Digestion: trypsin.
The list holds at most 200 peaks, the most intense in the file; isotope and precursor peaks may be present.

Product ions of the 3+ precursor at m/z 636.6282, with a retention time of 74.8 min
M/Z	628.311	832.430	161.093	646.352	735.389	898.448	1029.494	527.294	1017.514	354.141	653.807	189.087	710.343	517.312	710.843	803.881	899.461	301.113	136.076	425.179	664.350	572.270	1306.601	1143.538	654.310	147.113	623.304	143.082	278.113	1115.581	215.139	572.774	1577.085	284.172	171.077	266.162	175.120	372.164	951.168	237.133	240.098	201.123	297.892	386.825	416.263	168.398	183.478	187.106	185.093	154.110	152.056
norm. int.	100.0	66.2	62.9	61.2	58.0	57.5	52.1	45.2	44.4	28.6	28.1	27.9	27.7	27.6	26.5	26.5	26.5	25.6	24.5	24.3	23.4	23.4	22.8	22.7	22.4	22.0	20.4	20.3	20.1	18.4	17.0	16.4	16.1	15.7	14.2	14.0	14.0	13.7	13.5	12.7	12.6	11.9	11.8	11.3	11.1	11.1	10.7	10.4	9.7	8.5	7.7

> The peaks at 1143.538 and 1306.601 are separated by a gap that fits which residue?
With a residue mass of 163.063, tyrosine (Y) matches the gap of 163.063.

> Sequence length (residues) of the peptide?
The peptide has 17 residues.

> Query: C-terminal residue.
K = lysine.

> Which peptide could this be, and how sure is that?
1) TSNGEIYNMYAHTAAHK, probability 99%

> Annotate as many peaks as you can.
136.076 = immonium Y; 143.082 = int AA; 147.113 = y1; 161.093 = a2; 171.077 = b2-H2O; 189.087 = b2; 266.162 = y2-H2O; 278.113 = int YN; 284.172 = y2; 301.113 = int NGE; 372.164 = int YAH; 527.294 = y5; 572.270 = y10 2+; 572.774 = y10 2+ 13C; 653.807 = y11 2+; 654.310 = y11 2+ 13C; 664.350 = y6; 710.343 = y12 2+; 710.843 = y12 2+ 13C; 735.389 = y7; 898.448 = y8; 1029.494 = y9; 1143.538 = y10; 1306.601 = y11
Looks chimeric with: QQNAWETIQR, 2+, precursor 637.32. Ions: 175.120 = y1; 416.263 = y3; 517.312 = y4; 646.352 = y5; 832.430 = y6; 1017.514 = y8